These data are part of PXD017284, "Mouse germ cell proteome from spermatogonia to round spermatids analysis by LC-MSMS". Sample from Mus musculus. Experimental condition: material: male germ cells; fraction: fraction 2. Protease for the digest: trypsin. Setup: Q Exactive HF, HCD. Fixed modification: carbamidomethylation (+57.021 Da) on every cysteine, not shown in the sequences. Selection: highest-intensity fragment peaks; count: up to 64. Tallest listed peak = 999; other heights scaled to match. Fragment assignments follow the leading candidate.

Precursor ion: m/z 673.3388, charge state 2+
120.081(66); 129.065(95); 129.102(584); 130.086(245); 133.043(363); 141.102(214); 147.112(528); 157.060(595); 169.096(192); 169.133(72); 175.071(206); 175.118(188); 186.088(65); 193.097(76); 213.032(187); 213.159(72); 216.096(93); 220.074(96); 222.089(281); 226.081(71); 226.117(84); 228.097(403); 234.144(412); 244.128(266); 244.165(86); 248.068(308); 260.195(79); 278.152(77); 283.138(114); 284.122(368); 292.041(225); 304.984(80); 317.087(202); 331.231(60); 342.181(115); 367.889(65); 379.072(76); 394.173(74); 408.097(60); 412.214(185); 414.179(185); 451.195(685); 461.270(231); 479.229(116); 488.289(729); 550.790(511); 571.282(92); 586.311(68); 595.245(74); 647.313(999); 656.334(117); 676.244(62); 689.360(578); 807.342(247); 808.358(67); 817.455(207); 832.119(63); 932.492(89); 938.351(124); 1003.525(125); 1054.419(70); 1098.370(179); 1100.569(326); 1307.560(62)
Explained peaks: y(1) 147.112; y(2) 278.152; y(4) 479.229; y(6) 689.360; y(7) 817.455; y(8) 932.492; y(9) 1003.525; y(10) 1100.569; y(10)^2 550.790; y(11)^2 586.311; b(2) 175.071; y(1)-18 129.102; y(1)-17 130.086; b(2)-18 157.060; b(3)-18 228.097; int. PAD 284.122
First choice: SSAPADKPLSNMK (0.99)
Modified residues: none | Formula: C56H96N16O20S | Mass error: -5.7 ppm | Cleavages seen: 9 of 12 | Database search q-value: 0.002 | Protein: Poly [ADP-ribose] polymerase 1 (Parp1, P11103) | Residues: 382-394 | Organism: Mus musculus | Cleavage: one end was not made by the enzyme